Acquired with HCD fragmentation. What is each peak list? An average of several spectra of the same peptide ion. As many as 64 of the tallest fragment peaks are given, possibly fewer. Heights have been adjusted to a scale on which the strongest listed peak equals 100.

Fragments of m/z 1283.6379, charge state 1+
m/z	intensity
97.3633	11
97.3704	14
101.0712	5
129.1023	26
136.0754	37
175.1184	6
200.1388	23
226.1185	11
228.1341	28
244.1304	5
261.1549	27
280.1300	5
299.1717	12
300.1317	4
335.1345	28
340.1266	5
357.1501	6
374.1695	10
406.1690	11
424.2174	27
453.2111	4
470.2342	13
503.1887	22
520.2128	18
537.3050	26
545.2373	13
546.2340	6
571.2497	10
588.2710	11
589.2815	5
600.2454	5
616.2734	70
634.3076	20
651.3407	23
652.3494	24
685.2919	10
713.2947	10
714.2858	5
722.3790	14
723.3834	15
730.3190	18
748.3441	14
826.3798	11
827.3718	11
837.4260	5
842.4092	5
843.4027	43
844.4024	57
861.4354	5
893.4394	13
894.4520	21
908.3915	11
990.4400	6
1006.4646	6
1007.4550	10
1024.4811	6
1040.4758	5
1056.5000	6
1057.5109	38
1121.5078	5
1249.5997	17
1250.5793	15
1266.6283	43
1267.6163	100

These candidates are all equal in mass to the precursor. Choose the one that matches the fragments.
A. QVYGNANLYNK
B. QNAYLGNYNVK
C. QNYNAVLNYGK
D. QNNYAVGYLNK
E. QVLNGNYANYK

It is A, QVYGNANLYNK. Matched b and y ions by option: 8 for A, 0 for B, 2 for C, 4 for D and 3 for E.

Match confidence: 0.99
Annotation: a1 101.0712; y1-H2O 129.1023; imm Y 136.0754; a2 200.1388; b2 228.1341; y2 261.1549; internal-ANL 299.1717; internal-NAN 300.1317; internal-YGN 335.1345; internal-GNAN 357.1501; internal-YGNA 406.1690; y3 424.2174; y4 537.3050; b5-NH3 545.2373; b5-NH3 13C 546.2340; b6-NH3 616.2734; y5-NH3 634.3076; y5 651.3407; y6 722.3790; b7-NH3 730.3190; b8-H2O 842.4092; b8-NH3 843.4027; y8 893.4394; b9-NH3 1006.4646; y9 1056.5000; precursor-NH3 1266.6283